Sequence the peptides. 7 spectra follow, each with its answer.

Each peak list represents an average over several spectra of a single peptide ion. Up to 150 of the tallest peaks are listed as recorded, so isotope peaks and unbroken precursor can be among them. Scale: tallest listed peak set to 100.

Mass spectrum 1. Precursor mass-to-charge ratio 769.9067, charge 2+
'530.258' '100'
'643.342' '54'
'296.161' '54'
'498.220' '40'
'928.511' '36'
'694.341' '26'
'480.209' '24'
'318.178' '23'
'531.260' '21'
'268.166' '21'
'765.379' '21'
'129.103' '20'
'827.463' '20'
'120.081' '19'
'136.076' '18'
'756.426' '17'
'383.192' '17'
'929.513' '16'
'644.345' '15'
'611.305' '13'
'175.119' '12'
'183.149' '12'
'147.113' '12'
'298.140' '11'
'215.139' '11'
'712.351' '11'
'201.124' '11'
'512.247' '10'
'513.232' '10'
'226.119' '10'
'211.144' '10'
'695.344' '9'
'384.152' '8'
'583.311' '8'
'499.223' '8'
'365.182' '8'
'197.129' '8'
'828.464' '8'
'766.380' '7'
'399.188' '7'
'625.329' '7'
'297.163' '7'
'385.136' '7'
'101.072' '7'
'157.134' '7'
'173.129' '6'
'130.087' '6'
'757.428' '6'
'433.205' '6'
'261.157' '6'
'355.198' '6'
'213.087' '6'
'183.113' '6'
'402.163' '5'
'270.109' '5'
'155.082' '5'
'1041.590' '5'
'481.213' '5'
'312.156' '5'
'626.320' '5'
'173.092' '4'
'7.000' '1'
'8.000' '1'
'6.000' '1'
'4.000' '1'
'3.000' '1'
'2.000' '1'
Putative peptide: Q(-17.03)ALSDITAILPDGNK 99%
Fragment assignments:
ion	m/z
y1	147.11
y2	261.16
y3	318.18
y4	433.21
y5	530.26
y6	643.34
y7	756.43
y8	827.46
y9	928.51
y10	1041.59
b3	296.16
b4	383.19
b5	498.22
b6	611.31
b7	712.35
y1-H2O	129.10
y1-NH3	130.09
y5-H2O	512.25
y5-NH3	513.23
y6-H2O	625.33
y6-NH3	626.32
b4-H2O	365.18
b5-H2O	480.21
b7-H2O	694.34
b8-H2O	765.38
a2	155.08
a3	268.17
a4	355.20
a6	583.31
internal TA	173.09
internal LS-CO	173.13
internal LS-H2O	183.11
internal LP-CO	183.15
internal IT-H2O	197.13
internal LS	201.12
internal LP	211.14
internal PD	213.09
internal IT	215.14
internal PDG	270.11
internal PDGN	384.15
b3 isotope	297.16
b5-H2O isotope	481.21
b5 isotope	499.22
y5 isotope	531.26
y6 isotope	644.35
b7-H2O isotope	695.34
y7 isotope	757.43
b8-H2O isotope	766.38
y8 isotope	828.46
y9 isotope	929.51

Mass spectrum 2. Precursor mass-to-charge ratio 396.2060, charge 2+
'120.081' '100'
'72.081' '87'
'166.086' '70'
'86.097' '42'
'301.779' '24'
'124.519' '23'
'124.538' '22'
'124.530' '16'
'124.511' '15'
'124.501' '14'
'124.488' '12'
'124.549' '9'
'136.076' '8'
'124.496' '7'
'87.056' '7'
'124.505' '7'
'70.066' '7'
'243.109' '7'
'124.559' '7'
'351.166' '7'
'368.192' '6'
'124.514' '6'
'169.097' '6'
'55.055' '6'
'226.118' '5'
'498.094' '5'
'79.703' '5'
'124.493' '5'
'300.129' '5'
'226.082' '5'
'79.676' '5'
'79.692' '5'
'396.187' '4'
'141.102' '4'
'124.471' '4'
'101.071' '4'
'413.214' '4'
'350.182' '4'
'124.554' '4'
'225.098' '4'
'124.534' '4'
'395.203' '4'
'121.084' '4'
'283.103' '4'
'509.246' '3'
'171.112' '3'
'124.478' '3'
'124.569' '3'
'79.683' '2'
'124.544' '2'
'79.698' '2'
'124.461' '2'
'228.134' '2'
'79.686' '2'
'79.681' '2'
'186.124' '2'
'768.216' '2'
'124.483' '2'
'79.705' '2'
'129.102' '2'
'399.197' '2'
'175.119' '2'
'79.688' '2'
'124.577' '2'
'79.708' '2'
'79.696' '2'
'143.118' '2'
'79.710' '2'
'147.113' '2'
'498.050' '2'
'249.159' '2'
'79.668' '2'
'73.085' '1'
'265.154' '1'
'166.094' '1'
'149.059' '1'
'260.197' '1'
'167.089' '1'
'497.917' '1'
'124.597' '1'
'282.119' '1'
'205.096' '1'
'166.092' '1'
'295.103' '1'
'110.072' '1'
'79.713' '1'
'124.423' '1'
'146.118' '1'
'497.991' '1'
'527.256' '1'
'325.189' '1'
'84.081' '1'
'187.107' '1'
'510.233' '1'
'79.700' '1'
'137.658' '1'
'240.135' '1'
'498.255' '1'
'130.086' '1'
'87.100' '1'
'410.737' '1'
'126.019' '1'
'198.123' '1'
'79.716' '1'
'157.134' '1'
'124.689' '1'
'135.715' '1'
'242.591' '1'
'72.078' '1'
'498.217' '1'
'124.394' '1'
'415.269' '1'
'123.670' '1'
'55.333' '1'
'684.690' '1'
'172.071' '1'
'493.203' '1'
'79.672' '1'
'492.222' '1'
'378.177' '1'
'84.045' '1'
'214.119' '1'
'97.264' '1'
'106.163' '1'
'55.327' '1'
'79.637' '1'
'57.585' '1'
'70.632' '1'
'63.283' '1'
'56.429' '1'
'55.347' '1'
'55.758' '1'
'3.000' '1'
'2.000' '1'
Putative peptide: QNGLNVF 98%
Fragment assignments:
ion	m/z
y1	166.09
y2	265.15
b2	243.11
b3	300.13
b4	413.21
b5	527.26
b2-H2O	225.10
b2-NH3	226.08
b3-H2O	282.12
b3-NH3	283.10
b5-H2O	509.25
b5-NH3	510.23
a1	101.07
internal GL-CO	143.12
internal GL	171.11
internal NG	172.07
internal NV-CO	186.12
internal NV	214.12
internal LN	228.13
internal NGLN	399.20
immonium V	72.08
immonium Q-NH3	84.05
immonium L/I	86.10
immonium N	87.06
immonium F	120.08
immonium V isotope	73.09
immonium L/I isotope	87.10
immonium F isotope	121.08
y1 isotope	167.09

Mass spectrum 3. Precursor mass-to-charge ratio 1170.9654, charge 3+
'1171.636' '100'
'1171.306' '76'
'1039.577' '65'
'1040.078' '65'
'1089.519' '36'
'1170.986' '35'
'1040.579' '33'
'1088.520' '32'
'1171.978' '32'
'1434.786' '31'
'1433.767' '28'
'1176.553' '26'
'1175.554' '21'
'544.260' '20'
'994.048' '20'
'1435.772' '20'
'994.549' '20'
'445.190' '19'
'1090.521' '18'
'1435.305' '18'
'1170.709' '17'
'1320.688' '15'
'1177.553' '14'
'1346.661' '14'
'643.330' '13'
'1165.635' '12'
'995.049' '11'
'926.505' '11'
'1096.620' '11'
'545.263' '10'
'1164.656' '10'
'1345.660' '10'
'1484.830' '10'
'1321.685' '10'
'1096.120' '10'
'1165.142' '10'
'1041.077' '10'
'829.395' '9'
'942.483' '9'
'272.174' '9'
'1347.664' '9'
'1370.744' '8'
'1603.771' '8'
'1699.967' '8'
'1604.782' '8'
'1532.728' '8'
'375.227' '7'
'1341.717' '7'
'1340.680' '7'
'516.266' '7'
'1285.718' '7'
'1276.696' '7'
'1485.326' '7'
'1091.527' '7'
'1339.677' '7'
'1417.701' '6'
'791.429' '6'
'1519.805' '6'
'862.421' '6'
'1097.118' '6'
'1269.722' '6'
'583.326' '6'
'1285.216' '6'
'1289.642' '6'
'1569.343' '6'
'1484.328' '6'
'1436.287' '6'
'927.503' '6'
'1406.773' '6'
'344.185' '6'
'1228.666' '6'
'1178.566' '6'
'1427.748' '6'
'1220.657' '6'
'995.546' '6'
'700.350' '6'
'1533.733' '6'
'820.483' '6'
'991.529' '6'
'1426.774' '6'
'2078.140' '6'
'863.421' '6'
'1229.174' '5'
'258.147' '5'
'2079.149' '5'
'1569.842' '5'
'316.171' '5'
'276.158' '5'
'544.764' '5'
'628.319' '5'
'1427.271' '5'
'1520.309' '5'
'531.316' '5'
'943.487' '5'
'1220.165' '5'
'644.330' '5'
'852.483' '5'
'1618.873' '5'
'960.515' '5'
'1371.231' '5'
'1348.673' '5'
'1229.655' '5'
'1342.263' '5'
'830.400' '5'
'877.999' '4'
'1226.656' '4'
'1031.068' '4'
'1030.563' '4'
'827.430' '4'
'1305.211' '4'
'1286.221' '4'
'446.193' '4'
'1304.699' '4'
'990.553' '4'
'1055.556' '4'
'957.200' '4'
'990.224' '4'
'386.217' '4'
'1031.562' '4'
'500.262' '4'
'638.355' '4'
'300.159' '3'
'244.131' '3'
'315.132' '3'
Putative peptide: Q(-17.03)WFVVGELLQHLPPEDRITPIVGMLQGVVEK 99%
Fragment assignments:
ion	m/z
y2	276.16
y3	375.23
y5	531.32
y9	960.52
y12	1269.72
y15^2+	820.48
y16^2+	878.00
y19	2078.14
y19^2+	1039.58
y20^2+	1096.12
y21^2+	1164.66
y22^2+	1228.67
y23^2+	1285.22
y26^2+	1434.79
y27^2+	1484.33
b3	445.19
b4	544.26
b5	643.33
b6	700.35
b7	829.40
b8	942.48
b9	1055.56
b11	1320.69
b12	1433.77
b21^2+	1226.66
b23^2+	1304.70
b25^2+	1426.77
y2-H2O	258.15
y19-H2O^2+	1030.56
y22-NH3^2+	1220.17
y23-NH3^2+	1276.70
a4	516.27
p^3+	1170.99
internal GEL	300.16
b3 isotope	446.19
b4 isotope	545.26
b5 isotope	644.33
b7 isotope	830.40
b8 isotope	943.49
y19-H2O^2+ isotope	1031.07
y19-H2O^2+ 2nd isotope	1031.56
y19^2+ isotope	1040.08
y19^2+ 2nd isotope	1040.58
y19^2+ 3rd isotope	1041.08
y20^2+ isotope	1096.62
y20^2+ 2nd isotope	1097.12
y21^2+ isotope	1165.14
y21^2+ 2nd isotope	1165.64
p^3+ isotope	1171.31
p^3+ 2nd isotope	1171.64
p^3+ 3rd isotope	1171.98
y22-NH3^2+ isotope	1220.66
y22^2+ isotope	1229.17
y22^2+ 2nd isotope	1229.66
y23^2+ isotope	1285.72
y23^2+ 2nd isotope	1286.22
b23^2+ isotope	1305.21
b11 isotope	1321.69
b25^2+ isotope	1427.27
y26^2+ isotope	1435.31
y27^2+ isotope	1484.83
y27^2+ 2nd isotope	1485.33
y19 isotope	2079.15

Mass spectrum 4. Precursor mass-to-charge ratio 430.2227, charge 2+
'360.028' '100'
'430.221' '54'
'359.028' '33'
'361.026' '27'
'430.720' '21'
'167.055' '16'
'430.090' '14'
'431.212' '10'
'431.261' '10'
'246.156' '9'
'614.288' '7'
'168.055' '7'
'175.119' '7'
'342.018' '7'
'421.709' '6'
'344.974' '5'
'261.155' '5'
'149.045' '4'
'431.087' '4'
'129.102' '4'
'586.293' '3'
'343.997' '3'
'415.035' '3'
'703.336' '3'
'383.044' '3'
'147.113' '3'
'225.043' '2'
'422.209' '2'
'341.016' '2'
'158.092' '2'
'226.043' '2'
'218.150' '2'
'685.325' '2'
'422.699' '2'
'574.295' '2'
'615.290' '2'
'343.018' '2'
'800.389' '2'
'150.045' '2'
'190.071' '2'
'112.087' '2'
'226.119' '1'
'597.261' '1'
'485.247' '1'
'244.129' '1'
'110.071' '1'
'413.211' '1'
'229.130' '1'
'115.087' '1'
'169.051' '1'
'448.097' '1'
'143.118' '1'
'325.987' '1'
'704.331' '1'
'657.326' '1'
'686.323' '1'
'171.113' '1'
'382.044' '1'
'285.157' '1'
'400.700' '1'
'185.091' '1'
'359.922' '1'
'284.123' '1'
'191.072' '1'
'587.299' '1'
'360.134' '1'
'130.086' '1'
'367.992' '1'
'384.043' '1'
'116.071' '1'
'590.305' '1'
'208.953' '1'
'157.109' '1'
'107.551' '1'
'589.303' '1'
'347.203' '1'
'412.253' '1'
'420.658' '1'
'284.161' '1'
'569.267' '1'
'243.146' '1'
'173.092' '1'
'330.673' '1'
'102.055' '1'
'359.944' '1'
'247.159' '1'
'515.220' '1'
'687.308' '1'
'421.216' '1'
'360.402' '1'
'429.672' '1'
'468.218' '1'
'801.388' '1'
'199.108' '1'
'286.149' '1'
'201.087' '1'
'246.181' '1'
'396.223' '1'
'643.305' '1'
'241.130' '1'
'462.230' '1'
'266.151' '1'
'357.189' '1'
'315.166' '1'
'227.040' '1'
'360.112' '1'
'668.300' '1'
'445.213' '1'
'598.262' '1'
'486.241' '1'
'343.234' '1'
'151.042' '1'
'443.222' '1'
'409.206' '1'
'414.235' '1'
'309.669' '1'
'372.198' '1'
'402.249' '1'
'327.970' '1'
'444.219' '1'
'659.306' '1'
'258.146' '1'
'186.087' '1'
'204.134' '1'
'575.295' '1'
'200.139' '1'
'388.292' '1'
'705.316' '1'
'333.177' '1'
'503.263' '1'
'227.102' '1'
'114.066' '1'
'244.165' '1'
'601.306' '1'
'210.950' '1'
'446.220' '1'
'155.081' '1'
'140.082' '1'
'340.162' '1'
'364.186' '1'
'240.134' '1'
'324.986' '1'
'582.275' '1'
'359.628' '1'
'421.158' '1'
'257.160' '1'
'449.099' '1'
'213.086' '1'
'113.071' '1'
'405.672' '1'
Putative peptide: REAQEAR 90%
Fragment assignments:
ion	m/z
y1	175.12
y2	246.16
y5	574.30
y6	703.34
b2	286.15
b3	357.19
b4	485.25
b5	614.29
b6	685.33
y1-H2O	157.11
y1-NH3	158.09
y2-NH3	229.13
b3-NH3	340.16
b4-NH3	468.22
b5-NH3	597.26
b6-NH3	668.30
a5	586.29
a6	657.33
p-H2O^2+	421.22
p-NH3^2+	421.71
p^2+	430.22
immonium E	102.06
immonium R-NH3	112.09
y2 isotope	247.16
p-NH3^2+ isotope	422.21
p^2+ isotope	430.72
y5 isotope	575.30
a5 isotope	587.30
b5-NH3 isotope	598.26
b5 isotope	615.29
b6 isotope	686.32
y6 isotope	704.33

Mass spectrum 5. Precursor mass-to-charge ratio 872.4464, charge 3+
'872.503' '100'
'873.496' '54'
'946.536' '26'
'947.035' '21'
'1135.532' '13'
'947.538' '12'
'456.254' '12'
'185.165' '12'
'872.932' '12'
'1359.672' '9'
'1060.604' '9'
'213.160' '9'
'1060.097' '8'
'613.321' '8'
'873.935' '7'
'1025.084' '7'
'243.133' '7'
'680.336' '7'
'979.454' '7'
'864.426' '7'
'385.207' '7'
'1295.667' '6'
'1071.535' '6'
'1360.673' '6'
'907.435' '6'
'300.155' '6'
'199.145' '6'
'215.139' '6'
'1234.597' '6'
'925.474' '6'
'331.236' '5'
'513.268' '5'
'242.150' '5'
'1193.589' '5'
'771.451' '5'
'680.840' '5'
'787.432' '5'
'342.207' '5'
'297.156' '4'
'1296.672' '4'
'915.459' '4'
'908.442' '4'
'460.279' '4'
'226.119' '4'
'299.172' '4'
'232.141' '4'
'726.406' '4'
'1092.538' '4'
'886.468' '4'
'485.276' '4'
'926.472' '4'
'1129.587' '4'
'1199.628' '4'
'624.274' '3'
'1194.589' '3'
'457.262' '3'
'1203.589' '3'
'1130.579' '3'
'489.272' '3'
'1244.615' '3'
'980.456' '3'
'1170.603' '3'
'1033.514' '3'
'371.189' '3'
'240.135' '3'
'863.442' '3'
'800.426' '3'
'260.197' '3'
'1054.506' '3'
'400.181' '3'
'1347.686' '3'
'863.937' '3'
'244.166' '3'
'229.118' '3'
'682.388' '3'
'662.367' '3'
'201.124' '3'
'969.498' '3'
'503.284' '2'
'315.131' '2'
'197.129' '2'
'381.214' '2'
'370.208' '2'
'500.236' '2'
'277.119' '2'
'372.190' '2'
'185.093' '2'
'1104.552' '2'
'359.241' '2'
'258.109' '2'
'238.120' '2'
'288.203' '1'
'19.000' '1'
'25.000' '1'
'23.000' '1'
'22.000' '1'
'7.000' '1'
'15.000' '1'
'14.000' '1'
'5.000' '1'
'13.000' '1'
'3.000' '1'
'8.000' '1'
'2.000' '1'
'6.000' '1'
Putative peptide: QAVVAAAAGADFIAPSAAM(+15.99)DGQVQAIR 90%
Fragment assignments:
ion	m/z
y2	288.20
y3	359.24
y7	771.45
y8	886.47
y9	1033.51
y10	1104.55
y13	1359.67
y13^2+	680.34
b3	299.17
b8	682.39
b11	925.47
y12-H2O	1244.62
y13-CH4SO	1295.67
y25-H2O^2+	1199.63
b4-NH3	381.21
y13^2+ isotope	680.84
b11 isotope	926.47
y13-CH4SO isotope	1296.67
y13 isotope	1360.67

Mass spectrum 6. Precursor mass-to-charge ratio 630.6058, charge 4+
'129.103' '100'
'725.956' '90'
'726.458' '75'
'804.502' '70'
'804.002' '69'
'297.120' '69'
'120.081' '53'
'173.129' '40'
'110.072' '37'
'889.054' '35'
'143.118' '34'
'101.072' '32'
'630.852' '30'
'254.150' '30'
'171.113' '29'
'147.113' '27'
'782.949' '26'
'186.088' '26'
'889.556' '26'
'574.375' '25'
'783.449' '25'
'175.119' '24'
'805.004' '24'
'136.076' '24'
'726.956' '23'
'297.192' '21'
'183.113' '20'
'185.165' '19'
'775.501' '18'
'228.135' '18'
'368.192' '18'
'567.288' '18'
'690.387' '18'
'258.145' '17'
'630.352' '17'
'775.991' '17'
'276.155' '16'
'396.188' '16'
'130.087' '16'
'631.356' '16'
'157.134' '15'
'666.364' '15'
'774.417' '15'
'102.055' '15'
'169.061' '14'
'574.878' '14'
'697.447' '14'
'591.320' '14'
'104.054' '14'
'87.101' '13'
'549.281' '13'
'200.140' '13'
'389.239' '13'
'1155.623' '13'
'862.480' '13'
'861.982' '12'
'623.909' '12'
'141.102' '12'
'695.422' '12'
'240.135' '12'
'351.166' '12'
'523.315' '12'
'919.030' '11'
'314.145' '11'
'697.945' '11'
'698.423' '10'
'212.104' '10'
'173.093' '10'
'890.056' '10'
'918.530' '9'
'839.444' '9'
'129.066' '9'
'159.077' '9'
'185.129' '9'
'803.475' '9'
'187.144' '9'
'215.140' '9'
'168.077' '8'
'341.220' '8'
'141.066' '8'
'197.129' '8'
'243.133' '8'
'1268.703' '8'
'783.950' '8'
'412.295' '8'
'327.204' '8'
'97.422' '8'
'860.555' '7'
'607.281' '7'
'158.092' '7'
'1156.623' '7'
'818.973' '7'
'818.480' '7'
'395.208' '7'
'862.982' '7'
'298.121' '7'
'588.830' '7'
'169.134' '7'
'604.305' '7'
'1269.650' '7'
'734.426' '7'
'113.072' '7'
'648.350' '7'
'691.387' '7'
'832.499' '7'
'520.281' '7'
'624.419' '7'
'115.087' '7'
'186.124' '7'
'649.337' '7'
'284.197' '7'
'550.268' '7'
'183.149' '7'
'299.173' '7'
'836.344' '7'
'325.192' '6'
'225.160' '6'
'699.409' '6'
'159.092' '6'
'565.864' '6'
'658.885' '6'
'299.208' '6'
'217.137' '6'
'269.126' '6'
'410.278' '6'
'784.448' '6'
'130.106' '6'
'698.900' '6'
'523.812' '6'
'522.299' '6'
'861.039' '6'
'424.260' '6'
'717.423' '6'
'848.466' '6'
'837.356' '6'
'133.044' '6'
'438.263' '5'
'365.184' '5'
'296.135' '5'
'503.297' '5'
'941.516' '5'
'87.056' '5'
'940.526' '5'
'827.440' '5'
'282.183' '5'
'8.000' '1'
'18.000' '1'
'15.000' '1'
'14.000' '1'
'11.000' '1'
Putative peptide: QGQVATVLSAPAKITNHLVAMIEK 99%
Fragment assignments:
ion	m/z
y1	147.11
y2	276.16
y3	389.24
y4	520.28
y5	591.32
y6	690.39
y7	803.48
y8	940.53
y10	1155.62
y11	1268.70
y12^2+	698.90
y13^2+	734.43
y14^2+	782.95
y14^3+	522.30
y15^2+	818.48
y16^2+	861.98
y17^2+	918.53
b2	186.09
b3	314.15
y1-H2O	129.10
y1-NH3	130.09
y2-H2O	258.15
b2-H2O	168.08
b2-NH3	169.06
b3-H2O	296.14
b3-NH3	297.12
b4-H2O	395.21
b4-NH3	396.19
b6-H2O	567.29
b7-H2O	666.36
a1	101.07
a2	158.09
internal APA	240.14
internal LVA	284.20
internal PAK	297.19
internal QVA	299.17
internal PAKI	410.28
immonium N	87.06
immonium E	102.06
immonium M	104.05
immonium H	110.07
y1-H2O isotope	130.11
b3-NH3 isotope	298.12
y6 isotope	691.39
y12^2+ isotope	699.41
y14^2+ isotope	783.45
y14^2+ 2nd isotope	783.95
y14^2+ 3rd isotope	784.45
y15^2+ isotope	818.97
y16^2+ isotope	862.48
y16^2+ 2nd isotope	862.98
y17^2+ isotope	919.03
y8 isotope	941.52
y10 isotope	1156.62

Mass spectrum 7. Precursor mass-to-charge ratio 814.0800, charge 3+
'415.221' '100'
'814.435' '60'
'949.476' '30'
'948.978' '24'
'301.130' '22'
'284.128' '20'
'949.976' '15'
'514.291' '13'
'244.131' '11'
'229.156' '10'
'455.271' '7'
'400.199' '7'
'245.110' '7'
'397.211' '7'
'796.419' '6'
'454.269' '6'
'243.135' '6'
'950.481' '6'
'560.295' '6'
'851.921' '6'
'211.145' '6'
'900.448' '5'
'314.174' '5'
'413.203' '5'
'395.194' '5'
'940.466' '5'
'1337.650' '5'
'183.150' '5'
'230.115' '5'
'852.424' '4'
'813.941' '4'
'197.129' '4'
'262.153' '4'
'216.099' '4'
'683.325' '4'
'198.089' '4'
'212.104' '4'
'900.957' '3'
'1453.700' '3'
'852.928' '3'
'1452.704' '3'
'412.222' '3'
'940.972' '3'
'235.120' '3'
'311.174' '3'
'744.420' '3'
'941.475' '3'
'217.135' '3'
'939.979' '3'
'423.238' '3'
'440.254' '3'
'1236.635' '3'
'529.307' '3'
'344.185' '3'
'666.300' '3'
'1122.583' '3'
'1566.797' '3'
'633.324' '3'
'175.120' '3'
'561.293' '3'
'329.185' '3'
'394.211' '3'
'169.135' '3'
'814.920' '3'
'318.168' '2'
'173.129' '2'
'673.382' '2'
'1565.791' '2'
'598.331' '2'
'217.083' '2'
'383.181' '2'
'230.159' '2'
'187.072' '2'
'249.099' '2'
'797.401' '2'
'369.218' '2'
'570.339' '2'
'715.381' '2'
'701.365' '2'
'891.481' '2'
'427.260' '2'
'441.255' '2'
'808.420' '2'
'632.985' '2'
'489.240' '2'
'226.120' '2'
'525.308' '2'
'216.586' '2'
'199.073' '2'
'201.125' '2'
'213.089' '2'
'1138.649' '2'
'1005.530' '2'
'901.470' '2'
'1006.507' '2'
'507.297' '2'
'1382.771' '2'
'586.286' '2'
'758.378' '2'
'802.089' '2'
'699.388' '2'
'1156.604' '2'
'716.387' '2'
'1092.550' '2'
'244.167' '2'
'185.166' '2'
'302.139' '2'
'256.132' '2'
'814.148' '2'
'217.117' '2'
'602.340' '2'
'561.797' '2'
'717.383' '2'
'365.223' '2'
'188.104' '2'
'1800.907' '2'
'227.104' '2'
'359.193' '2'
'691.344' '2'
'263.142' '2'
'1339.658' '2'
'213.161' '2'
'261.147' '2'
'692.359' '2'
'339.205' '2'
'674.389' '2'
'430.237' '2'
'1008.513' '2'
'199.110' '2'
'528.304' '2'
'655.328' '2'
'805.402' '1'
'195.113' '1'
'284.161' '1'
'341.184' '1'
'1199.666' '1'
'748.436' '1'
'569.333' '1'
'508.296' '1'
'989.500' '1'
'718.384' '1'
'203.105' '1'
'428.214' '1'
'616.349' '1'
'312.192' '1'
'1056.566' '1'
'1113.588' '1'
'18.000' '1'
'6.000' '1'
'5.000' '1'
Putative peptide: QSITLPPHLDTGSSN(+0.98)FALHTFR 85%; Q(+0.98)SITLPPHLDTGSSNFALHTFR 5%
Positional isomers that this scan does not fully resolve.
Fragment assignments (first sequence):
ion	m/z
y1	175.12
y3	423.24
y4	560.30
y5	673.38
y6	744.42
y7	891.48
y8	1006.51
y13	1453.70
y14	1566.80
y16	1800.91
y19^2+	1056.57
y21^2+	1156.60
b2	216.10
b3	329.19
b4	430.24
b11^2+	602.34
y8-NH3	989.50
y17-H2O^2+	940.47
b2-H2O	198.09
b2-NH3	199.07
b3-H2O	311.17
b4-H2O	412.22
b4-NH3	413.20
b5-H2O	525.31
a2	188.10
p-NH3^3+	808.42
y4 isotope	561.29
y5 isotope	674.39
y17-H2O^2+ isotope	940.97
y17-H2O^2+ 2nd isotope	941.48

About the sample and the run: Sample: Escherichia coli. Fragmentation technique: HCD.